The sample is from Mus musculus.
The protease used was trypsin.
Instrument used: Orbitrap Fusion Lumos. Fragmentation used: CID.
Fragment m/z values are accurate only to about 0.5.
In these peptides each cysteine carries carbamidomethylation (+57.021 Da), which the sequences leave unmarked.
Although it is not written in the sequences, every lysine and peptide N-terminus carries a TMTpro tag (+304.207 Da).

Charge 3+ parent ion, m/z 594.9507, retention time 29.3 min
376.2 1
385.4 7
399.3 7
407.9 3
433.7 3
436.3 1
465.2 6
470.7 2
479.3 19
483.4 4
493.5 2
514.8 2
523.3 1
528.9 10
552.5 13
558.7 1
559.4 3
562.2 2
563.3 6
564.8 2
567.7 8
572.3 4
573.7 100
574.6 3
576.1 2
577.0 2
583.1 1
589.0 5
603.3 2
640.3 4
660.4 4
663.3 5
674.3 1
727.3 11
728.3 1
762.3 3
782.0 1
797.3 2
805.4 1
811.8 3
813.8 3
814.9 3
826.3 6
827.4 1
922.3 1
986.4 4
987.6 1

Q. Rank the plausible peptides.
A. IGQGHCVSGM[Oxidation]GM[Oxidation]GR
Confidence: 99%
Lower-ranked matches: nothing close

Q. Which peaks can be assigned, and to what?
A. y6+ at 640.3; y7+ at 727.3; y8+ at 826.3; y9+ at 986.4; b3+ at 603.3; b4+ at 660.4; b5++ at 399.3; b6++ at 479.3; b7++ at 528.9; b8++ at 572.3; b8-H2O++ at 563.3; y7+ 13C at 728.3; y8+ 13C at 827.4; y9+ 13C at 987.6